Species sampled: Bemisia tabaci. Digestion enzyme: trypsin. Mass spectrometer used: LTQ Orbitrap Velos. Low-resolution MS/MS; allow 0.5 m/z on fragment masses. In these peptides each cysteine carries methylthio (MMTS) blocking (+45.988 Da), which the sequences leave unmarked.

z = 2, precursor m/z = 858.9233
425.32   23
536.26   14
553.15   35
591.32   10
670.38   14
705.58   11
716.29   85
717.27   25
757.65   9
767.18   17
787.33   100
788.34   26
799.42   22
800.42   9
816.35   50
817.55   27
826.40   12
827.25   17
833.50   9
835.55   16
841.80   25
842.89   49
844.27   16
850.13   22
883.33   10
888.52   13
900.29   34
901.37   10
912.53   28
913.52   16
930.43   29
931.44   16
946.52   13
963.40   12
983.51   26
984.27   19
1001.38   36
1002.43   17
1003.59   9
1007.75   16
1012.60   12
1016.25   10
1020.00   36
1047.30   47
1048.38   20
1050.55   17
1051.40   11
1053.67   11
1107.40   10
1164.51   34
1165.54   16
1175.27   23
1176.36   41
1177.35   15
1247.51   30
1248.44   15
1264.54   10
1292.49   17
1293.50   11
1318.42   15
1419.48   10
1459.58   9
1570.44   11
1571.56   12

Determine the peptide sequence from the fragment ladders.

With m/z 858.9233 and charge 2+, the precursor has a neutral mass of 1715.832 Da.

y series, reading in from the C-terminus, initial value water plus a proton (19.018):
y(n) 425.32: +406.30 = a stretch of undetermined residues
y(n) 553.15: +127.83 = K/Q
y(n) 716.29: +163.14 = Y
y(n) 787.33: +71.04 = A
y(n) 900.29: +112.96 = L/I
y(n) 1047.30: +147.01 = F
y(n) 1176.36: +129.06 = E
y(n) 1247.51: +71.15 = A
y(n) 1318.42: +70.91 = A
y(n) 1419.48: +101.06 = T
The gap from the last y ion to the whole peptide (MH+) is 297.36, which corresponds to a stretch of undetermined residues

Here is the b series, read from the N-terminus and starting from a proton (1.007):
b(n) 670.38: +669.37 = a stretch of undetermined residues
b(n) 930.43: +260.05 = maybe E + M, or F + L/I, or L/I + M(+15.99), or P + Y; order not shown
b(n) 1001.38: +70.95 = A
b(n) 1164.51: +163.13 = Y
b(n) 1292.49: +127.98 = K/Q
The whole peptide (MH+ - H2O) lies 406.34 above the last b ion, matching a stretch of undetermined residues

Sequence with mass gaps: [297.36 Da]TAAEFLAY(K/Q)[406.30 Da]. Each L may be isoleucine.

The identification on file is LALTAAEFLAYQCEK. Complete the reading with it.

297.36 = LAL (calculated 297.205)
406.30 = C(mmts)EK (calculated 406.134)
The whole peptide comes to 1715.826 Da, against 1715.832 measured.

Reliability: firm
Annotation: 425.32: y3, 553.15: y4, 670.38: b7, 716.29: y5, 717.27: y5 isotope, 787.33: y6, 788.34: y6 isotope, 799.42: b8-H2O, 800.42: b8-H2O isotope, 850.13: p-H2O^2, 883.33: y7-NH3, 900.29: y7, 901.37: y7 isotope, 912.53: b9-H2O, 913.52: b9-H2O isotope, 930.43: b9, 931.44: b9 isotope, 983.51: b10-H2O, 1001.38: b10, 1002.43: b10 isotope, 1047.30: y8, 1048.38: y8 isotope, 1164.51: b11, 1165.54: b11 isotope, 1176.36: y9, 1177.35: y9 isotope, 1247.51: y10, 1248.44: y10 isotope, 1292.49: b12, 1293.50: b12 isotope, 1318.42: y11, 1419.48: y12